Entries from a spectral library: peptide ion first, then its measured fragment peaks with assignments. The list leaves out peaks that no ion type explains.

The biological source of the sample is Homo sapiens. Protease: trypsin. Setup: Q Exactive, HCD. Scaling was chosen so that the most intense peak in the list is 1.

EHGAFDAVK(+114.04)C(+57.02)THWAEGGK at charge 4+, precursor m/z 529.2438
120.081;1.000 [immonium F]|110.072;0.942 [immonium H]|
129.103;0.941 [y1-18]|187.108;0.763 [y2-17]|
644.299;0.610 [y10^2+]|147.113;0.543 [y1]|
261.157;0.503 [y3]|249.099;0.493 [b2-18]|
267.109;0.407 [b2]|130.087;0.353 [y1-17]|
143.118;0.339 [AV-28 internal]|639.254;0.330 [b6-18]|
101.072;0.324 [GA-28 internal]|461.238;0.268 [y5]|
204.135;0.261 [y2]|647.315;0.250 [y6]|
496.231;0.232 [THWA internal]|390.199;0.219 [y4]|
102.056;0.207 [a1]|728.302;0.198 [b7]|
710.292;0.195 [b7-18]|657.264;0.194 [b6]|
377.157;0.176 [b4-18]|159.092;0.176 [immonium W]|
115.051;0.176 [GG internal]|523.230;0.174 [y9^2+]|
129.066;0.168 [GA internal]|171.113;0.165 [AV internal]|
693.834;0.156 [y11^2+]|392.691;0.150 [y7^2+]|
395.167;0.144 [b4]|372.190;0.117 [y4-18]|
186.124;0.110 [y2-18]|885.423;0.107 [y8]|
306.119;0.100 [b3-18]|239.114;0.100 [a2]|
243.145;0.092 [y3-18]|315.648;0.087 [y6-17^2+]
Match probability: 99%

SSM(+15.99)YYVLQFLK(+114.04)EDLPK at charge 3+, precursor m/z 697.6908
244.166;1.000 [y2]|120.081;0.488 [immonium F]|
136.076;0.448 [immonium Y]|129.103;0.373 [y1-18]|
147.113;0.282 [y1]|226.155;0.193 [y2-18]|
357.251;0.175 [y3]|130.087;0.171 [y1-17]|
101.072;0.167 [immonium Q]|843.461;0.105 [y6]|
1103.611;0.092 [y8]|102.056;0.082 [immonium E]|
601.322;0.077 [y5]|147.077;0.075 [a2]|
175.072;0.070 [b2]|322.108;0.051 [b3]|
600.300;0.047 [LK(+114.04)ED internal]|956.544;0.046 [y7]|
474.171;0.043 [M(+15.99)YY internal]|101.108;0.038 [immonium K]|
341.219;0.036 [VLQ internal]
Match probability: 99%

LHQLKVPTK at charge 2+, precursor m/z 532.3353
110.072;1.000 [immonium H]|129.103;0.744 [y1-18]|
572.378;0.407 [y5]|685.463;0.363 [y6]|
130.087;0.362 [y1-17]|147.113;0.265 [y1]|
379.210;0.242 [b3]|251.151;0.239 [b2]|
101.072;0.155 [immonium Q]|223.156;0.154 [a2]|
278.181;0.102 [y5-17^2+]|492.294;0.064 [b4]|
362.183;0.060 [b3-17]|310.698;0.058 [b5^2+]|
620.388;0.049 [b5]
Match probability: 90%